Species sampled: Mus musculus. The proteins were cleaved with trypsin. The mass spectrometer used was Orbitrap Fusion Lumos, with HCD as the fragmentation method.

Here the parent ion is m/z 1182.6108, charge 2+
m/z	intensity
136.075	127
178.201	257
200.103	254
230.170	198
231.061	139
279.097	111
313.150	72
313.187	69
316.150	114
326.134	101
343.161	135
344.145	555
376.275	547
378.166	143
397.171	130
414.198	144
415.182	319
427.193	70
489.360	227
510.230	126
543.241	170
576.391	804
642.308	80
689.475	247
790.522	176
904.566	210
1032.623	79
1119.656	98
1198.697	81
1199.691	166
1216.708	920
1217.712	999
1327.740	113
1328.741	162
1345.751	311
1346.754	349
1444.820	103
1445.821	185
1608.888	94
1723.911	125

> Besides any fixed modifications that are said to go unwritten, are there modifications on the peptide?
Yep: a TMT 6/10/11-plex tag on K19.

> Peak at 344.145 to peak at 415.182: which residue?
Observed difference: 71.037. Matching residue: alanine (A). Residue mass: 71.037.

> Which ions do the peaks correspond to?
- 376.275: y(1)
- 489.360: y(2)
- 576.391: y(3)
- 689.475: y(4)
- 790.522: y(5)
- 904.566: y(6)
- 1032.623: y(7)
- 1119.656: y(8)
- 1216.708: y(9)
- 1345.751: y(10)
- 1444.820: y(11)
- 231.061: b(2)
- 344.145: b(3)
- 415.182: b(4)
- 543.241: b(5)
- 642.308: b(6)
- 1198.697: y(9)-H2O
- 1199.691: y(9)-NH3
- 1327.740: y(10)-H2O
- 326.134: b(3)-H2O
- 397.171: b(4)-H2O
- 316.150: a(3)
- 200.103: int. AQ
- 279.097: int. DY
- 313.150: int. PSQ
- 313.187: int. IAQ
- 343.161: int. QVD
- 378.166: int. VDY
- 414.198: int. AQVD
- 427.193: int. PSQN
- 136.075: imm(Y)
- 230.170: whole tag
- 1217.712: y(9) iso1
- 1328.741: y(10)-H2O iso1
- 1346.754: y(10) iso1

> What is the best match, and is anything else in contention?
DDIAQVDYVEPSQNTISLK(tmt) - firm

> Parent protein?
Transcription elongation factor SPT5 (Supt5h, O55201), residues 286 to 304.

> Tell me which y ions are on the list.
y1, y2, y3, y4, y5, y6, y7, y8, y9, y10 and y11.

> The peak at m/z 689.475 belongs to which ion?
The peak at m/z 689.475 is the ion y(4), which here means the last 4 residues (ISLK), charge 1+.

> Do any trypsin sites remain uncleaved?
No missed cleavages.